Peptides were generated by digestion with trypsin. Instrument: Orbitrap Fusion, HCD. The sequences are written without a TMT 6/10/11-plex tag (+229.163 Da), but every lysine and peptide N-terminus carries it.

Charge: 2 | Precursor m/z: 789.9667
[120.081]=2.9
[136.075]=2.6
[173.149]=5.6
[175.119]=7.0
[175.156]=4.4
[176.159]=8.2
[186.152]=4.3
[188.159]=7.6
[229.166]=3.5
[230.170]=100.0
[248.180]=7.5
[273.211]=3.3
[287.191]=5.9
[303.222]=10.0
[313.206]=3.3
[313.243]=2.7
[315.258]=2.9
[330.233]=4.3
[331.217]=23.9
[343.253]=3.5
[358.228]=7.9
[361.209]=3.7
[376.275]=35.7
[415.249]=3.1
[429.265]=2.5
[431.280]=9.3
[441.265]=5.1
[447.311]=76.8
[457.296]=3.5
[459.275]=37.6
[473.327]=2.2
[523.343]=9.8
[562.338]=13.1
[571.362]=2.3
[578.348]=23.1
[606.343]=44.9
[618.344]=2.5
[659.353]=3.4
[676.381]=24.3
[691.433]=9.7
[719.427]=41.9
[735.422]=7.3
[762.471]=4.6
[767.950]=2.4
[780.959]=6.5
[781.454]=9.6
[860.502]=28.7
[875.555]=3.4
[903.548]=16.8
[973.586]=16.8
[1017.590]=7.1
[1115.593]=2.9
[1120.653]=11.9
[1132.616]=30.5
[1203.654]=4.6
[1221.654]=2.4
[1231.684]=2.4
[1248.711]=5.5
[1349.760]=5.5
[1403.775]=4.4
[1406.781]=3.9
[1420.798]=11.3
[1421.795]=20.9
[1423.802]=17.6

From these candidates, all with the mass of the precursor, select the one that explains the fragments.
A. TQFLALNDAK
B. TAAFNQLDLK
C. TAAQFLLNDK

A; TQFLALNDAK. Compare the matched b and y ions: 16 for A, 4 for B and 4 for C.

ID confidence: confident
Interpreted peaks:
ion	m/z
imm F	120.081
intact tag	230.170
a1	303.222
b1	331.217
y1	376.275
a2	431.280
b2-18	441.265
y2	447.311
b2	459.275
y3	562.338
a3	578.348
b3	606.343
y4-17	659.353
y4	676.381
a4	691.433
b4	719.427
precursor-18^2	780.959
precursor-17^2	781.454
y6	860.502
a6	875.555
b6	903.548
y7	973.586
b7	1017.590
b8-17	1115.593
y8	1120.653
b8	1132.616
b9	1203.654
y9-17	1231.684
y9	1248.711